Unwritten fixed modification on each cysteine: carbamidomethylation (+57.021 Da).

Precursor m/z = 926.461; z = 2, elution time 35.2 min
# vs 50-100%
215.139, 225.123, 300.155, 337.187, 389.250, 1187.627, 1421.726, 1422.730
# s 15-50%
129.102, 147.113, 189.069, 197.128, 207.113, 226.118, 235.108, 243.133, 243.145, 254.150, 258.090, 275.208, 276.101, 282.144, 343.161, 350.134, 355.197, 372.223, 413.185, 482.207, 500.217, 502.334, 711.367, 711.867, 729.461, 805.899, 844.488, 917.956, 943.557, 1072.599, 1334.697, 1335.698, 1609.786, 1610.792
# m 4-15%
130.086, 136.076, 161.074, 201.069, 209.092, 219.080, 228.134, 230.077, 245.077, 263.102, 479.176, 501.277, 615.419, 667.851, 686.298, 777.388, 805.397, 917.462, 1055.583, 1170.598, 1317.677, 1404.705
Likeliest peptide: ELGMSFDEVDNLLNKK
Assignment confidence: 0.99
Chemical formula: C80H130N20O28S
Matched intensity: 84%
Taxon: Coprothermobacter proteolyticus
Neutral mass: 1850.907 Da
Ion assignments: y1-18 at 129.102 | y1-17 at 130.086 | y1 at 147.113 | int GM-28 at 161.074 | int GM at 189.069 | int MS-18 at 201.069 | int SF-28 at 207.113 | a2 at 215.139 | int MS at 219.080 | b2-18 at 225.123 | int NL at 228.134 | int DN at 230.077 | int SF at 235.108 | b2 at 243.133 | int NK at 243.145 | int DE at 245.077 | int GMS-18 at 258.090 | int FD at 263.102 | y2 at 275.208 | int GMS at 276.101 | b3-18 at 282.144 | b3 at 300.155 | int DNL at 343.161 | int SFD at 350.134 | y3-17 at 372.223 | y3 at 389.250 | b4-18 at 413.185 | int SFDE at 479.176 | b5-18 at 500.217 | y4 at 502.334 | y5 at 615.419 | y11^2 at 667.851 | y12^2 at 711.367 | y12^2 iso1 at 711.867 | y6 at 729.461 | y14^2 at 805.397 | y14^2 iso1 at 805.899 | y7 at 844.488 | prec-18^2 at 917.462 | prec-17^2 at 917.956 | y8 at 943.557 | y9 at 1072.599 | y10-17 at 1170.598 | y10 at 1187.627 | y11-17 at 1317.677 | y11 at 1334.697 | y11 iso1 at 1335.698 | y12-17 at 1404.705 | y12 at 1421.726 | y12 iso1 at 1422.730 | y14 at 1609.786 | y14 iso1 at 1610.792

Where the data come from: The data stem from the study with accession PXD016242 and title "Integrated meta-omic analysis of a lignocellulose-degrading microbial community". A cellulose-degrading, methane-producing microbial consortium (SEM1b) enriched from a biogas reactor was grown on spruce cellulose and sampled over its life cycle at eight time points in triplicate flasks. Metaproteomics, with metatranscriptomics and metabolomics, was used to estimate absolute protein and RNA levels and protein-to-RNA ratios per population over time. Sample conditions: organism: SEM1b microbial consortium (Ruminiclostridium thermocellum, Coprothermobacter proteolyticus, Methanothermobacter thermautotrophicus and others); material: cells from culture; medium: spruce cellulose medium; time: 18 h. For digestion, trypsin was used. Acquisition details: instrument Q Exactive, fragmentation HCD.